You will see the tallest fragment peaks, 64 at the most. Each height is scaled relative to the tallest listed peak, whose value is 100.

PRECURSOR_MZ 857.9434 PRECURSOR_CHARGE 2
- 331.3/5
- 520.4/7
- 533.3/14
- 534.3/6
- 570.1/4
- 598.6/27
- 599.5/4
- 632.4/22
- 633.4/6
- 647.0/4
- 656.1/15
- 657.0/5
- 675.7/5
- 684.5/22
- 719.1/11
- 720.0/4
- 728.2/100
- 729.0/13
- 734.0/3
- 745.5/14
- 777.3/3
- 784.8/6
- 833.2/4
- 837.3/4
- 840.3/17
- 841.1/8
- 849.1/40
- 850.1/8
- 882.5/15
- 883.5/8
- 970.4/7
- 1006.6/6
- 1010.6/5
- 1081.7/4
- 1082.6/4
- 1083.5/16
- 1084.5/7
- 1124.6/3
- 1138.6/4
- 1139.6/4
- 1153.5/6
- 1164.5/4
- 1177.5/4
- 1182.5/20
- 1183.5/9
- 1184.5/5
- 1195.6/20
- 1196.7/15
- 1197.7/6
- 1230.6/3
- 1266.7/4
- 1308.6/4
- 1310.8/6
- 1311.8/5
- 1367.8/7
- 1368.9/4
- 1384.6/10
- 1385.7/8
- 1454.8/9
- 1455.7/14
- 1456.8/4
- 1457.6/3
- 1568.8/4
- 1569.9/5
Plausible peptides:
1) FISGN[+0.9840]GGAQHIVSDALK: firm
Modifications: deamidation on N5
Precursor error: +2.1 ppm
Explained intensity: 75%
Stretches of unproven order: F1-I2, S13-D14
Matched peaks: 331.3: y3, 520.4: b5, 533.3: y5, 534.3: y5 iso1, 598.6: y12^2+, 632.4: y6, 633.4: y6 iso1, 656.1: y13^2+, 684.5: y14^2+, 719.1: y15-H2O^2+, 728.2: y15^2+, 745.5: y7, 833.2: b9, 849.1: parent-H2O^2+, 882.5: y8, 883.5: y8 iso1, 970.4: b10, 1010.6: y9, 1081.7: y10, 1083.5: b11, 1084.5: b11 iso1, 1138.6: y11, 1164.5: b12-H2O, 1182.5: b12, 1183.5: b12 iso1, 1195.6: y12, 1196.7: y12 iso1, 1310.8: y13, 1311.8: y13 iso1, 1384.6: b14, 1385.7: b14 iso1, 1454.8: y15, 1455.7: b15, 1456.8: b15 iso1, 1568.8: b16

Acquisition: Organisms in this study: Bathymodiolus thermophilus and Bathymodiolus azoricus. Sample details: material: gill tissue. Protein digestion was performed with trypsin. Fragments were measured at unit resolution, so match them within 0.5 m/z.